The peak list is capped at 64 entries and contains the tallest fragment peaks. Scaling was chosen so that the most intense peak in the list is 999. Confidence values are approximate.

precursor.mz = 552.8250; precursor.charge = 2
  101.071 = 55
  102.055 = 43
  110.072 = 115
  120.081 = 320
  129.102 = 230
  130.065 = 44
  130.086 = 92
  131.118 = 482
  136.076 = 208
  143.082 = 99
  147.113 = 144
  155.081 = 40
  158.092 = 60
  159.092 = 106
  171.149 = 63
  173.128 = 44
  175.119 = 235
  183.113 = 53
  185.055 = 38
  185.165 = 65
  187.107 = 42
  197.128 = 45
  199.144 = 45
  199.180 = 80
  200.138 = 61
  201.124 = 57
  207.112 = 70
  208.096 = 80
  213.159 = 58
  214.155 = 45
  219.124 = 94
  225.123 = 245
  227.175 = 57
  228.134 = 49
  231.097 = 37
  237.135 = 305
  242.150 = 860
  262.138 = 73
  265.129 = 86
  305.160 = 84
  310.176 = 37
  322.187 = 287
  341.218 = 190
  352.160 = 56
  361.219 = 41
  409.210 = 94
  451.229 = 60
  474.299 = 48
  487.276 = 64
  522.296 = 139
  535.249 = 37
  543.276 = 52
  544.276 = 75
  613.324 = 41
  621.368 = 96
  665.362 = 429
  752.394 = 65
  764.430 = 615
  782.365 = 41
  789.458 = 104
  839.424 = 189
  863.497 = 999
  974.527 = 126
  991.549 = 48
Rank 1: LQVVLTEFR
Confidence: 0.99
Modified residues: none; Precursor error: +1.4 ppm; Explained intensity: 58%; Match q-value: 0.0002; Residues whose order the peaks leave open: L5-T6
Marked peaks:
  101.071 = 55 [imm Q]
  102.055 = 43 [imm E]
  110.072 = 115 [?]
  120.081 = 320 [imm F]
  129.102 = 230 [?]
  130.065 = 44 [?]
  130.086 = 92 [?]
  131.118 = 482 [?]
  136.076 = 208 [?]
  143.082 = 99 [?]
  147.113 = 144 [?]
  155.081 = 40 [?]
  158.092 = 60 [y1-NH3]
  159.092 = 106 [?]
  171.149 = 63 [int VV-CO]
  173.128 = 44 [?]
  175.119 = 235 [y1]
  183.113 = 53 [?]
  185.055 = 38 [?]
  185.165 = 65 [int VL-CO]
  187.107 = 42 [?]
  197.128 = 45 [?]
  199.144 = 45 [int VV]
  199.180 = 80 [?]
  200.138 = 61 [int QV-CO]
  201.124 = 57 [?]
  207.112 = 70 [?]
  208.096 = 80 [?]
  213.159 = 58 [int VL]
  214.155 = 45 [a2]
  219.124 = 94 [?]
  225.123 = 245 [b2-NH3]
  227.175 = 57 [?]
  228.134 = 49 [int QV]
  231.097 = 37 [int TE]
  237.135 = 305 [?]
  242.150 = 860 [b2]
  262.138 = 73 [?]
  265.129 = 86 [?]
  305.160 = 84 [y2-NH3]
  310.176 = 37 [?]
  322.187 = 287 [y2]
  341.218 = 190 [b3]
  352.160 = 56 [?]
  361.219 = 41 [?]
  409.210 = 94 [?]
  451.229 = 60 [y3]
  474.299 = 48 [?]
  487.276 = 64 [y8-H2O^2+]
  522.296 = 139 [?]
  535.249 = 37 [y4-NH3]
  543.276 = 52 [?]
  544.276 = 75 [?]
  613.324 = 41 [?]
  621.368 = 96 [?]
  665.362 = 429 [y5]
  752.394 = 65 [?]
  764.430 = 615 [y6]
  782.365 = 41 [?]
  789.458 = 104 [?]
  839.424 = 189 [?]
  863.497 = 999 [y7]
  974.527 = 126 [y8-NH3]
  991.549 = 48 [y8]

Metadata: Organism(s): Drosophila melanogaster. For digestion, trypsin was used. MS/MS on Q Exactive, fragmentation by HCD.